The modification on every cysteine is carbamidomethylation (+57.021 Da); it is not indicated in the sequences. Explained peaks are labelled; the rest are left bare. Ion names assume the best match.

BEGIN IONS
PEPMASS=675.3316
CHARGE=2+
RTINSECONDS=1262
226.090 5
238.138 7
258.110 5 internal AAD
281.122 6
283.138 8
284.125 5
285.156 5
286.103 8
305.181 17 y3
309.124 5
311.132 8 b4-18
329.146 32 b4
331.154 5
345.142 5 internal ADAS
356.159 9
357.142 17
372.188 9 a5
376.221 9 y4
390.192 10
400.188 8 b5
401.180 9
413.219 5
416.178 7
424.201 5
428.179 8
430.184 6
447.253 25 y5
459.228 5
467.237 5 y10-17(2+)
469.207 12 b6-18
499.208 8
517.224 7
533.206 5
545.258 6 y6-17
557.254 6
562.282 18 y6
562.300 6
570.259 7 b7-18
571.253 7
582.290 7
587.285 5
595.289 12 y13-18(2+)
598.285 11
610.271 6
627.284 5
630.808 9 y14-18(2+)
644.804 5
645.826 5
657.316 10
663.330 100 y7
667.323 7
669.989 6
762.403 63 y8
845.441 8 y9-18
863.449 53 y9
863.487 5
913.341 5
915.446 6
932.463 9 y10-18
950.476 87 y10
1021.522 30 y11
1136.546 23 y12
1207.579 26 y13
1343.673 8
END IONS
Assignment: AAADASTVTDAASAK [0.99]
Theoretical neutral mass: 1348.6470 Da
Precursor mass error: +1.2 ppm
Bond coverage: 11 of 14
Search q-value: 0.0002
Protein: Lipoprotein (CCNA_03938, A0A0H3IXN5)
Species: Caulobacter vibrioides
Neutral mass: 1348.649 Da
Peptide ends: one end was not made by the enzyme

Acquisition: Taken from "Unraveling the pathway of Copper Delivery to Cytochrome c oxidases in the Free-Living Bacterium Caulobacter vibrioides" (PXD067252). Derived from Caulobacter vibrioides NA1000. enzyme=trypsin. Note that the instrument was timsTOF Pro.